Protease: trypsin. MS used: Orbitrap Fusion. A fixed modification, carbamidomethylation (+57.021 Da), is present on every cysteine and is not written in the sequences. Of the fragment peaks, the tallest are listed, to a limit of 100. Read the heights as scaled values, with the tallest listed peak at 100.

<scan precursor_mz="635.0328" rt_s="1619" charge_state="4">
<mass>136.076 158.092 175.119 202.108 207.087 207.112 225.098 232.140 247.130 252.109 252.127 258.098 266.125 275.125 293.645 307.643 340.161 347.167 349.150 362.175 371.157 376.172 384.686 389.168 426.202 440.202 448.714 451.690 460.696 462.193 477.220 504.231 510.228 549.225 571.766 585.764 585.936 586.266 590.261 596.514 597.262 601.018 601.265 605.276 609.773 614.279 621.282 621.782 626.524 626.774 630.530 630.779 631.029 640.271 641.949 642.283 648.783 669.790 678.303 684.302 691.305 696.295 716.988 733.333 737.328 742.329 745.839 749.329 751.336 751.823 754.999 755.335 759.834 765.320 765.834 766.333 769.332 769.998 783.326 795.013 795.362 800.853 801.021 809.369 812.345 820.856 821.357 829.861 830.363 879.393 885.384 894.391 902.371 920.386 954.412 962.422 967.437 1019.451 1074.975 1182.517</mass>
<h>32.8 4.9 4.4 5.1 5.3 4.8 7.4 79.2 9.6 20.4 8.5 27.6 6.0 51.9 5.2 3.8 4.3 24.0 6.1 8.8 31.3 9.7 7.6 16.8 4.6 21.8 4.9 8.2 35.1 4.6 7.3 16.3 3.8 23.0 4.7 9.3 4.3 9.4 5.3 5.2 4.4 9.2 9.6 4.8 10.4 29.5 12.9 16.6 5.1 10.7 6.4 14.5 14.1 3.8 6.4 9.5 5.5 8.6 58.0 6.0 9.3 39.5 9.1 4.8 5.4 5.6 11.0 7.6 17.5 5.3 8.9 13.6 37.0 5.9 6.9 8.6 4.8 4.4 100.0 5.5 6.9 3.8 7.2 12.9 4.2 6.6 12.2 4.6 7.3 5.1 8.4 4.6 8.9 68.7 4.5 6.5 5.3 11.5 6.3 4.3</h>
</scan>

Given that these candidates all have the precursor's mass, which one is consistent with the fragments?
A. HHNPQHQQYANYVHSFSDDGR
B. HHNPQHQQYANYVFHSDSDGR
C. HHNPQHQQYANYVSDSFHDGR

Best fit: A

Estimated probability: 99%
Assignments: y7 (783.326); y2 (232.140); y8 (920.386); b11^2 (678.303); b2 (275.125); y6 (696.295); b12^2 (759.834); y8^2 (460.696); Imm-Y (136.076); b3-H2O (371.157); b5 (614.279); y3 (347.167); y5 (549.225); b7^2 (440.202); int. HN (252.109); b6 (751.336); b3 (389.168); b10^2 M+1 (621.782); b8^2 (504.231); prec-NH3^4 (630.779); prec-NH3^4 M+1 (631.029); y19^3 M+1 (755.335); b10^2 (621.282); b13^2 (809.369); y14-NH3^2 (821.357); y9 (1019.451); b6^2 (376.172); a2 (247.130); y16^3 M+1 (642.283); b9^2 M+1 (586.266); b9^2 (585.764); y18^3 (716.988); y19^3 (754.999); y8-H2O (902.371); b11-NH3^2 (669.790); y13^2 M+1 (766.333); y15-NH3^2 (885.384); y8-H2O^2 (451.690); int. HS (225.098); y14^2 M+1 (830.363); int. HNPQ (477.220); y13^2 (765.834); y14-H2O^2 (820.856); y16^2 (962.422); y16^3 (641.949); prec-H2O^4 (630.530); y18^2 (1074.975); int. YAN (349.150); y12^2 (684.302); int. QH (266.125); y7-H2O (765.320); y11^2 (648.783); int. HS-H2O (207.087); b7 (879.393); y1-NH3 (158.092); b19^3 (769.332); b6-H2O (733.333); y4 (462.193); y14^2 (829.861); y1 (175.119); int. NPQ (340.161); y10 (1182.517); b13-NH3^2 (800.853); b5^2 (307.643); y9^2 (510.228); y11-NH3^2 (640.271)